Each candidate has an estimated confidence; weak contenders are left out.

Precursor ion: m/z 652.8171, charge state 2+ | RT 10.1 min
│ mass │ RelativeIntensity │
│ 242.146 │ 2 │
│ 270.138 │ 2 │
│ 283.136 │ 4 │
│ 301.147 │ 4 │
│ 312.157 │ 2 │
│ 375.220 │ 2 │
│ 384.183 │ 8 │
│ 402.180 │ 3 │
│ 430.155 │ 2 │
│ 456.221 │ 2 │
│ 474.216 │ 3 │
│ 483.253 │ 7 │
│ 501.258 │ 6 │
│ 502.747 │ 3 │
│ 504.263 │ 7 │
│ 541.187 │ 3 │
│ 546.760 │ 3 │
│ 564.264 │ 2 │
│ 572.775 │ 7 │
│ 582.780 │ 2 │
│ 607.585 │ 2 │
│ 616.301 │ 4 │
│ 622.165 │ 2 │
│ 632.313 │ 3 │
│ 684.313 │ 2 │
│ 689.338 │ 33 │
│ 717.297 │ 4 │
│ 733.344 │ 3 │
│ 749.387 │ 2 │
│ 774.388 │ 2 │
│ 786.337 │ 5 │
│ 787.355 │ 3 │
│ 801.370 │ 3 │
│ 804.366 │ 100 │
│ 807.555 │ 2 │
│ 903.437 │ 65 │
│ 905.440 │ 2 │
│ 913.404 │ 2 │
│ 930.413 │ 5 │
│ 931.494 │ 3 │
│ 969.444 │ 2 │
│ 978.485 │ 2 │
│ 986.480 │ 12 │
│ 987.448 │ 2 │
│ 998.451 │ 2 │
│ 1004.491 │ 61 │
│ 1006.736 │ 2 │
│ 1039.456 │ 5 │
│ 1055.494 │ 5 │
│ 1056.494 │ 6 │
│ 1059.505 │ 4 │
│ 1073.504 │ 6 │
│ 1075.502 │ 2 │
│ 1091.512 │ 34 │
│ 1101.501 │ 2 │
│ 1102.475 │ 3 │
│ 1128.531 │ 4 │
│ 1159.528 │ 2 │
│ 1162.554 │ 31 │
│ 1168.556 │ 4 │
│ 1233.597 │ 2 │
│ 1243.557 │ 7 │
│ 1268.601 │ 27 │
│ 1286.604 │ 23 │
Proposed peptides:
1. AAASTVDGQEEVK (0.99)
Chemical formula: C53H89N15O23 | Calculated monoisotopic mass: 1303.6256 Da | Precursor error: -4.5 ppm | Bonds covered: 10 of 12 | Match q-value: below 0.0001 | Protein: WIBG Mago-binding domain-containing protein (PDIGIT_LOCUS8331, A0A9W4UID4) | Protein's organism: Periconia digitata | Measured neutral mass: 1303.620 Da
Peak assignments:
804.366  y7
903.437  y8
1004.491  y9
1091.512  y10
689.338  y6
1162.554  y11
986.480  y9-H2O
384.183  b5-H2O
504.263  y4
572.775  y11-H2O++
483.253  b6-H2O
1073.504  y10-H2O
501.258  b6
930.413  b10
301.147  b4
283.136  b4-H2O
616.301  b7
801.370  b9
632.313  y5
502.747  y9++
787.355  y7-NH3
987.448  y9-NH3
375.220  y3
1233.597  y12
430.155  int. DGQE
913.404  b10-NH3

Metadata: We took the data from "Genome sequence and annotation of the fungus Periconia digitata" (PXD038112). The sample was sourced from Periconia digitata. The sample: strain: Y3 (CNCM I-4278); material: mycelium. Digestion of the proteins employed trypsin. The measurements were made on timsTOF Pro.